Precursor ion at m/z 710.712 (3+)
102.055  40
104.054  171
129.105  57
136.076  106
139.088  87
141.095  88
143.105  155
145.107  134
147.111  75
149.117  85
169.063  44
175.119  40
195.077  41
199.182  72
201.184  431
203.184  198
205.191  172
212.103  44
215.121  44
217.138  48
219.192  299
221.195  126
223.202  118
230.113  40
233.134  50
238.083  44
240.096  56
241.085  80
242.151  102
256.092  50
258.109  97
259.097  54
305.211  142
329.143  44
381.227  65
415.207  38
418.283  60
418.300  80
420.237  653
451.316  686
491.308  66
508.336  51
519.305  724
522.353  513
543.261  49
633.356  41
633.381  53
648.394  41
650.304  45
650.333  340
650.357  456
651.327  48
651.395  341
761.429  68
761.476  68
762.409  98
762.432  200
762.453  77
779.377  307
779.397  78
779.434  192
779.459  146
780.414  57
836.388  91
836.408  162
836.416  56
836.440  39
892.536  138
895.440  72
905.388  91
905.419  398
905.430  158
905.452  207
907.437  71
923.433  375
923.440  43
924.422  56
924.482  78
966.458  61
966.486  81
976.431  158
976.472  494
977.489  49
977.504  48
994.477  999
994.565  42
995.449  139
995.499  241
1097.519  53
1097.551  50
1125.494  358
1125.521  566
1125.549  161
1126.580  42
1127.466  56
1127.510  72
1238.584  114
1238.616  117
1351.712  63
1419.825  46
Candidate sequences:
* [+304.2054]-DVMEGSAMLIQEAK[+304.2054] 0.99
Matched intensity: 49%; Bond coverage: 13 of 13; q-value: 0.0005; Protein match: Talin 2 (TLN2, A0ABI7ZL41); Order not shown by the fragments: none
Ion assignments: 102.055 = imm(E); 104.054 = imm(M); 230.113 = int(QE-CO); 240.096 = int(QE-H2O); 242.151 = int(IQ); 258.109 = int(QE); 305.211 = intact tag; 329.143 = int(QEA); 381.227 = y(4)-H2O++; 420.237 = b(1); 451.316 = y(1); 491.308 = a(2); 519.305 = b(2); 522.353 = y(2); 633.381 = y(3)-H2O; 650.357 = b(3); 651.395 = y(3); 762.432 = y(4)-NH3; 779.397 = b(4); 779.459 = y(4); 836.416 = b(5); 892.536 = y(5); 905.430 = b(6)-H2O; 923.440 = b(6); 966.486 = a(7); 976.472 = b(7)-H2O; 994.477 = b(7); 1097.519 = a(8); 1125.521 = b(8); 1238.616 = b(9)

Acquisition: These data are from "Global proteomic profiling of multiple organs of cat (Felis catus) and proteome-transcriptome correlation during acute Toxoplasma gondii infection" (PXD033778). Sample: Felis catus. Sample conditions: time: 7 days post-infection. Digested with trypsin. Acquired on TripleTOF 5600.